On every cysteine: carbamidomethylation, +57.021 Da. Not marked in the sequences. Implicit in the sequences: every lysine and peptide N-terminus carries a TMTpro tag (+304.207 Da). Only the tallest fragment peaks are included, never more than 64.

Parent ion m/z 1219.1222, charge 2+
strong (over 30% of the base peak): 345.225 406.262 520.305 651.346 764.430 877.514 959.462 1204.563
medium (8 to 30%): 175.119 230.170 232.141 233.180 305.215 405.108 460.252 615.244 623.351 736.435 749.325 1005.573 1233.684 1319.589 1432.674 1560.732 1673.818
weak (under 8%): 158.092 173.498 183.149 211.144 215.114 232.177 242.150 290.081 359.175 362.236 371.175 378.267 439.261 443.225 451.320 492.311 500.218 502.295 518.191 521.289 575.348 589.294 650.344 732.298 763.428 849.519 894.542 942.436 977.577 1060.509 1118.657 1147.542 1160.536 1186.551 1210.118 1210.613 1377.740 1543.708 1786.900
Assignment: TNMLLQLDGSTPICEDIGR (firm, 99%)
Mods: only the fixed ones; Chemical formula: C96[13C]7H174N26[15N]2O35S2; Theoretical neutral mass: 2436.2313 Da; Explained intensity: 92%; Cleavages seen: 17 of 18; Source protein: Mitochondrial-processing peptidase subunit beta (Pmpcb, Q03346); Protein positions: 406-424; Precursor neutral mass: 2436.230 Da; Order not shown by the fragments: P12-I13
Ion assignments:
ion	m/z
y1-NH3	158.092
y1	175.119
int. PI-CO	183.149
int. PI	211.144
y2-NH3	215.114
y2	232.141
int. LQ	242.150
int. CE	290.081
intact tag	305.215
y3	345.225
int. NML	359.175
int. PIC	371.175
a1	378.267
int. CED	405.108
b1	406.262
y4-NH3	443.225
y4	460.252
a2	492.311
int. PICE	500.218
b2-H2O	502.295
int. ICED	518.191
b2	520.305
y5	589.294
int. PICED	615.244
a3	623.351
b3	651.346
y6-NH3	732.298
a4	736.435
y6	749.325
b4	764.430
a5	849.519
b5	877.514
y8-NH3	942.436
y8	959.462
a6	977.577
b6	1005.573
y9	1060.509
b7	1118.657
y10	1147.542
y11-H2O	1186.551
y11	1204.563
precursor-H2O++	1210.118
precursor-NH3++	1210.613
b8	1233.684
y12	1319.589
b10	1377.740
y13	1432.674
y14-NH3	1543.708
y14	1560.732
y15	1673.818
y16	1786.900

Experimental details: The sample originates from Rattus norvegicus. The sample: material: whole brain. The digestion used trypsin. The spectra come from Orbitrap Fusion, and fragmentation was by HCD.